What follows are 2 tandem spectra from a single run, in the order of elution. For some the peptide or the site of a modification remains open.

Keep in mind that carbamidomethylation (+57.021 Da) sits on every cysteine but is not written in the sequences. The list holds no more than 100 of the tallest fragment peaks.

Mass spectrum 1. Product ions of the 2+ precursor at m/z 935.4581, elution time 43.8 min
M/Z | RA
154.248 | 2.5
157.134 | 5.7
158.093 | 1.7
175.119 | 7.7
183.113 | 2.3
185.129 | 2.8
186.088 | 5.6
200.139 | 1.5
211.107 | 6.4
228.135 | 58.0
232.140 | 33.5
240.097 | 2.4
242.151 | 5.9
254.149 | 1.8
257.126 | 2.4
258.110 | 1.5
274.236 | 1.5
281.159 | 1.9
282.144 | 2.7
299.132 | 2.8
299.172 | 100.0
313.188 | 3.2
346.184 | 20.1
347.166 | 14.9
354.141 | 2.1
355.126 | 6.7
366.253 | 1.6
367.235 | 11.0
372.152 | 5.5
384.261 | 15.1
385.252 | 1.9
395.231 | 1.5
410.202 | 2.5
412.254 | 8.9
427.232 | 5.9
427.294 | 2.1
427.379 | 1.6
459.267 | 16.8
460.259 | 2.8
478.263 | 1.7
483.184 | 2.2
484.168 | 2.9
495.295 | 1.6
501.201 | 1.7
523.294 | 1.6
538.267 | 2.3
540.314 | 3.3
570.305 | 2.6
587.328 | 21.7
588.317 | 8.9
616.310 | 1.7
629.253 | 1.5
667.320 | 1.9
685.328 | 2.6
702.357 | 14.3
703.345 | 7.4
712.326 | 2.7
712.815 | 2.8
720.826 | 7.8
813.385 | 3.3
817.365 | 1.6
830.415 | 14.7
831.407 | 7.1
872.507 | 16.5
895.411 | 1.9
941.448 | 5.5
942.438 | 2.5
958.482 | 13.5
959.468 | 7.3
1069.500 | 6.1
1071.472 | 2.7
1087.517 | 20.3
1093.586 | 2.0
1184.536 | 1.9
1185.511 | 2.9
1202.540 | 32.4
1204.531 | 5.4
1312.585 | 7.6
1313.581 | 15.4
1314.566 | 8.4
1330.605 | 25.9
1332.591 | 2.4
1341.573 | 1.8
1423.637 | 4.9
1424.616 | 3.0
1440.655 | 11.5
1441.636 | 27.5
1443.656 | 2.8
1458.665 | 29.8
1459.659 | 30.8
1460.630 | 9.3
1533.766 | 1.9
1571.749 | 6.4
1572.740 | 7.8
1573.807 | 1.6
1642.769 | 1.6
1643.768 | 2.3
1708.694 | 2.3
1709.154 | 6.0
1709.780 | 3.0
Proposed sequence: LNAIQQDQ[+0.9840]QQDQLNGR
Match probability: 60%
Lower-ranked matches: LNAIQQDQQ[+0.9840]QDQLNGR (25%); LNAIQQDQQQ[+0.9840]DQLNGR (10%)
These differ only in where the modification sits.
Source protein: Fat-body protein 1 (Fbp1, Q04691)
Assignments under the best match:
m/z 175.119: y1
m/z 232.140: y2
m/z 346.184: y3
m/z 459.267: y4
m/z 587.328: y5
m/z 702.357: y6
m/z 830.415: y7
m/z 958.482: y8
m/z 1087.517: y9
m/z 1202.540: y10
m/z 1330.605: y11
m/z 1458.665: y12
m/z 1571.749: y13
m/z 1642.769: y14
m/z 228.135: b2
m/z 299.172: b3
m/z 412.254: b4
m/z 540.314: b5
m/z 158.093: y1-NH3
m/z 570.305: y5-NH3
m/z 685.328: y6-NH3
m/z 813.385: y7-NH3
m/z 941.448: y8-NH3
m/z 1069.500: y9-H2O
m/z 1184.536: y10-H2O
m/z 1185.511: y10-NH3
m/z 1312.585: y11-H2O
m/z 1313.581: y11-NH3
m/z 1440.655: y12-H2O
m/z 1441.636: y12-NH3
m/z 720.826: y12-H2O++
m/z 211.107: b2-NH3
m/z 281.159: b3-H2O
m/z 282.144: b3-NH3
m/z 395.231: b4-NH3
m/z 523.294: b5-NH3
m/z 895.411: b8-NH3
m/z 200.139: a2
m/z 384.261: a4
m/z 157.134: internal AI-CO
m/z 185.129: internal AI
m/z 186.088: internal NA
m/z 242.151: internal IQ
m/z 257.126: internal QQ
m/z 258.110: internal Q[+0.9840]Q
m/z 313.188: internal AIQ
m/z 372.152: internal QQD
m/z 427.232: internal NAIQ
m/z 1459.659: y12 iso1
m/z 1572.740: y13 iso1
m/z 1643.768: y14 iso1

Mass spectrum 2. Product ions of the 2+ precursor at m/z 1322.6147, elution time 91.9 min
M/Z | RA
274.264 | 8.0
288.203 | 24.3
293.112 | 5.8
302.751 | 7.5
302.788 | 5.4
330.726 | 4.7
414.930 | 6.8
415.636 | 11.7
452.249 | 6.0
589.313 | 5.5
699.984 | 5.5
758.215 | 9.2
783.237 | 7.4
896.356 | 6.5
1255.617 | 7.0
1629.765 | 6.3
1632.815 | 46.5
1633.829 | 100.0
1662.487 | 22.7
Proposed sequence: DMYEDELIPLFEN[+0.9840]CGIIWDLR as its M+2 isotope
Match probability: 45%
Lower-ranked matches: DMYEDELIPLFENCGIIWDLR as its M+3 isotope (15%)
The extra dalton could be deamidation or an isotope peak.
Assignments under the best match:
m/z 288.203: y2
m/z 589.313: y4
m/z 1633.829: y13
m/z 783.237: b6
m/z 293.112: internal YE

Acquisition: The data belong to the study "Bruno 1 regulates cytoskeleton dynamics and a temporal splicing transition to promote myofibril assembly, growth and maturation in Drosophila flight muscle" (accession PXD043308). Derived from Drosophila melanogaster. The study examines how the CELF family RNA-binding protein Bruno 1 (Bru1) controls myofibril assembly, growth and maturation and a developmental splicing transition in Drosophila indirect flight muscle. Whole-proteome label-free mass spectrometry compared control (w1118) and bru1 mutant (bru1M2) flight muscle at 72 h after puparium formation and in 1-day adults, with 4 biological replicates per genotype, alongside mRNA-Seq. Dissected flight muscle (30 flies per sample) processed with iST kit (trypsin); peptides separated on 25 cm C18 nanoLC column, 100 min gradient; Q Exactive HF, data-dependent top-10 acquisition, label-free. The sample: material: flight muscle. Proteins were proteolysed with trypsin. These are HCD spectra acquired on Q Exactive HF.